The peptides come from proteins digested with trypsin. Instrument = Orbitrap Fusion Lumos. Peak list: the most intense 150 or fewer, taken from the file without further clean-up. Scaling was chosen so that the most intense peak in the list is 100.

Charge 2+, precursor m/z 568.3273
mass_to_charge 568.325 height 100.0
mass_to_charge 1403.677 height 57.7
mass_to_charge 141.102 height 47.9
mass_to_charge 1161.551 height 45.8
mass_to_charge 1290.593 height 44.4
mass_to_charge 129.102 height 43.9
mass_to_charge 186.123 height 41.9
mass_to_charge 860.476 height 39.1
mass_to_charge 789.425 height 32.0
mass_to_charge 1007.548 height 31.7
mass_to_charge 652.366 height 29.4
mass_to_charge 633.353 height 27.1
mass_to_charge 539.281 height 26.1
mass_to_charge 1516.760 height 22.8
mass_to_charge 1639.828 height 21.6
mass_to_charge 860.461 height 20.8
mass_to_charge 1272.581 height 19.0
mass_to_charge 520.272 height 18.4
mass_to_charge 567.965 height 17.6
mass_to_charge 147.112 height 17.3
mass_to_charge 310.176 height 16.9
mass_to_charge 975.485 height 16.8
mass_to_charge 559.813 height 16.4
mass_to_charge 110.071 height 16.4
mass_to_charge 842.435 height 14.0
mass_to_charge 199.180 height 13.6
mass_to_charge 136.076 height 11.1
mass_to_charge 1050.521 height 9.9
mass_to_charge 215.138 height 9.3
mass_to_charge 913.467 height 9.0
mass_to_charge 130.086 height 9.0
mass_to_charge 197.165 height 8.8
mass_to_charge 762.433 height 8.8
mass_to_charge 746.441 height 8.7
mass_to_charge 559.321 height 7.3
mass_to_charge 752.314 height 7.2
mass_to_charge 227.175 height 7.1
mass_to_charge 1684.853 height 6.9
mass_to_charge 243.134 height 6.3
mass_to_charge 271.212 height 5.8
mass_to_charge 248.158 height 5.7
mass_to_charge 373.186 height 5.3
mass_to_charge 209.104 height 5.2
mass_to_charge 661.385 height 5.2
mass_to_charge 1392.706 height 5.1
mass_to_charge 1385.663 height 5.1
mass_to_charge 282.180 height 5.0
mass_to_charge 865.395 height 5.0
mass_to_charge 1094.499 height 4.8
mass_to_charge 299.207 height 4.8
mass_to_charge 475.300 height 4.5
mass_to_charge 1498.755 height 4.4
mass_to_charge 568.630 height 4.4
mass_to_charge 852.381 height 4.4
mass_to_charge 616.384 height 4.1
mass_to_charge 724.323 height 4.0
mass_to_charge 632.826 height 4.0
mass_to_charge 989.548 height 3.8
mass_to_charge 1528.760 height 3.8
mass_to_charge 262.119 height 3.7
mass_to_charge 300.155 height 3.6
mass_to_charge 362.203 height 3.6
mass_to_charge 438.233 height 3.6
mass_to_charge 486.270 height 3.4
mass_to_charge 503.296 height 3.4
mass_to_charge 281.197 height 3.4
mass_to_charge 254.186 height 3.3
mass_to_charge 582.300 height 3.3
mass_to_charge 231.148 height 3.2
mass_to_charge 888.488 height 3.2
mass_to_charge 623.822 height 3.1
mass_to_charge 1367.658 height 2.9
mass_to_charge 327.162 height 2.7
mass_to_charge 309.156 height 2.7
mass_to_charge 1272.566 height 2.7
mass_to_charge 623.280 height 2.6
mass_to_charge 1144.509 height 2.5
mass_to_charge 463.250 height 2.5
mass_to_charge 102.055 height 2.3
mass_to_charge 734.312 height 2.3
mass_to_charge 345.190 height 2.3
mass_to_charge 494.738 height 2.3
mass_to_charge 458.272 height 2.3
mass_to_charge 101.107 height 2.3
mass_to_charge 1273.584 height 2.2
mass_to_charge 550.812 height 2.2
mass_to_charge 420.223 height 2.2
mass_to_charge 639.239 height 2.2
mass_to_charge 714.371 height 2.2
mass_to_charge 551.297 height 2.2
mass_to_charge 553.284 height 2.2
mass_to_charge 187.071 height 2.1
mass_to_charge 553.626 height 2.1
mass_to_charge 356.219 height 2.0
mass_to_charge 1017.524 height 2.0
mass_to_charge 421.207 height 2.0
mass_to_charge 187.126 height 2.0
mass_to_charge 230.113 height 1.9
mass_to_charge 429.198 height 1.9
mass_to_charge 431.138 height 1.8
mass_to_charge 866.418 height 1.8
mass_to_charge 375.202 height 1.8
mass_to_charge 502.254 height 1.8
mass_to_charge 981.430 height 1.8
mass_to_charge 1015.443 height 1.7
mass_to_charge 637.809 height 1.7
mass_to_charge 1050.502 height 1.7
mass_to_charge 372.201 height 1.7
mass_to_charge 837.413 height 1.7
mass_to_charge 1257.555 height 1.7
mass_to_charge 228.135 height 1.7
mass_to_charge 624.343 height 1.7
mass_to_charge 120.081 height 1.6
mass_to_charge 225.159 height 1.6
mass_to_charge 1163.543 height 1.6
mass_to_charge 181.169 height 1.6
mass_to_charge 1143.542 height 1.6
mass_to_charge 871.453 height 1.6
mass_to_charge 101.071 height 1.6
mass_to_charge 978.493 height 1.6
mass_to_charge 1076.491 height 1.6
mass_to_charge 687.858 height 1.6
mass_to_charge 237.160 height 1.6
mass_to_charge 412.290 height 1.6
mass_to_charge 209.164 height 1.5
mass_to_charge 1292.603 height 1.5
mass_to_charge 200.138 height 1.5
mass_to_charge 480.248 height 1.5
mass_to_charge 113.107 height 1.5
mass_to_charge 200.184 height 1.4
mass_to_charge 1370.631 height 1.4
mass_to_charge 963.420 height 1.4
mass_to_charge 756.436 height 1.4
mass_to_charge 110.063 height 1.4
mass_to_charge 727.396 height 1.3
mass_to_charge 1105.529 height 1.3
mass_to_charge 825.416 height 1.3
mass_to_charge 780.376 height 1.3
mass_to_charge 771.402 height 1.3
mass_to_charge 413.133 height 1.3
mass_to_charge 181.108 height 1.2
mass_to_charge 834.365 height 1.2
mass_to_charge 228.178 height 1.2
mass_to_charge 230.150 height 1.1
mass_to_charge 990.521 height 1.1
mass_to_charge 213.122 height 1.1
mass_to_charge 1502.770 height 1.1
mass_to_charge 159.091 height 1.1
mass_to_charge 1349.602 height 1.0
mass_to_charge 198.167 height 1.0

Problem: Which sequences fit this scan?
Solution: KFNILGTNTK, firm, 99%

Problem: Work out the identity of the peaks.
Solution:
* 147.11 = y1
* 248.16 = y2
* 362.20 = y3
* 463.25 = y4
* 520.27 = y5
* 633.35 = y6
* 746.44 = y7
* 860.48 = y8
* 1007.55 = y9
* 503.30 = b4
* 616.38 = b5
* 888.49 = b8
* 989.55 = b9
* 129.10 = y1-H2O
* 130.09 = y1-NH3
* 230.15 = y2-H2O
* 502.25 = y5-H2O
* 990.52 = y9-NH3
* 372.20 = b3-H2O
* 373.19 = b3-NH3
* 486.27 = b4-NH3
* 756.44 = b7-H2O
* 871.45 = b8-NH3
* 101.11 = a1
* 475.30 = a4
* 559.32 = p-H2O^2
* 559.81 = p-NH3^2
* 568.33 = p^2
* 375.20 = int(FNI)
* 120.08 = imm F

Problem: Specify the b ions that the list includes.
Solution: b4, b5, b8 and b9.